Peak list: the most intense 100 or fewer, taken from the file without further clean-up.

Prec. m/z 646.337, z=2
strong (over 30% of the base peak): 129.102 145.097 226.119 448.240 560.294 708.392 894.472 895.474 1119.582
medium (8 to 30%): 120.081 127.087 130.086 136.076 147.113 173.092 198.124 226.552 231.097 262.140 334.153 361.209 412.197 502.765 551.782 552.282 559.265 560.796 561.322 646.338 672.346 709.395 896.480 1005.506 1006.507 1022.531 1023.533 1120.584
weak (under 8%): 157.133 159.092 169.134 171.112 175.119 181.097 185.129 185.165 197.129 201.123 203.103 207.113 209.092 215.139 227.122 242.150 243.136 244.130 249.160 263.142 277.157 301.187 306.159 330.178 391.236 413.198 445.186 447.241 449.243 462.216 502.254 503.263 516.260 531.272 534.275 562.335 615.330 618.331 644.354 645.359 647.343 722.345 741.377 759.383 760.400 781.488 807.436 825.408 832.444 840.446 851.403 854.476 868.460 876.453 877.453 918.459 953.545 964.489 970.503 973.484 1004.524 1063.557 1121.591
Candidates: {"ATPQWFISVDK": "99%"}
PTMs: none | Chemical formula: C61H90N14O17 | Theoretical neutral mass: 1290.6608 Da | Matched intensity: 79% | Cleavages seen: 9 of 10 | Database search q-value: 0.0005 | Protein match: Isoleucine--tRNA ligase (ileS, Q9XDB4) | Protein positions: 401-411 | Precursor neutral mass: 1290.659 Da | Order not fixed by the main ion series: A1-T2
Peak labels: 120.08 is imm F | 129.10 is y1-18 | 130.09 is y1-17 | 145.10 is a2 | 147.11 is y1 | 159.09 is imm W | 173.09 is b2 | 198.12 is int. PQ-28 | 201.12 is int. IS | 226.12 is int. PQ | 227.12 is int. PQ 13C | 242.15 is a3 | 244.13 is y2-18 | 262.14 is y2 | 263.14 is y2 13C | 306.16 is int. WF-28 | 334.15 is int. WF | 361.21 is y3 | 412.20 is int. PQW | 413.20 is int. PQW 13C | 447.24 is int. WFI | 448.24 is y4 | 449.24 is y4 13C | 462.22 is int. QWF | 502.77 is y8-18^2 | 503.26 is y8-18^2 13C | 551.78 is y9-17^2 | 552.28 is y9-17^2 13C | 559.27 is int. PQWF | 560.29 is y9^2 | 560.80 is y9^2 13C | 561.32 is y5 | 646.34 is parent^2 | 672.35 is int. PQWFI | 708.39 is y6 | 709.40 is y6 13C | 759.38 is int. PQWFIS | 876.45 is y7-18 | 877.45 is y7-17 | 894.47 is y7 | 895.47 is y7 13C | 896.48 is y7 13C2 | 1004.52 is y8-18 | 1005.51 is y8-17 | 1006.51 is y8-17 13C | 1022.53 is y8 | 1023.53 is y8 13C | 1119.58 is y9 | 1120.58 is y9 13C | 1121.59 is y9 13C2

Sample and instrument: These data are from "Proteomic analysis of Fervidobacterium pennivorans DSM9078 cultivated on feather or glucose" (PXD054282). The sample is from Fervidobacterium pennivorans DSM 9078. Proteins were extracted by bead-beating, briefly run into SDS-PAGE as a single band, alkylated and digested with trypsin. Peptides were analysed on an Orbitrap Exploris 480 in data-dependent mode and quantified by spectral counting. Sample conditions: strain: DSM 9078; genome: CP003260. Protein cleavage by trypsin. Measurements were performed with Orbitrap Exploris 480 as the instrument.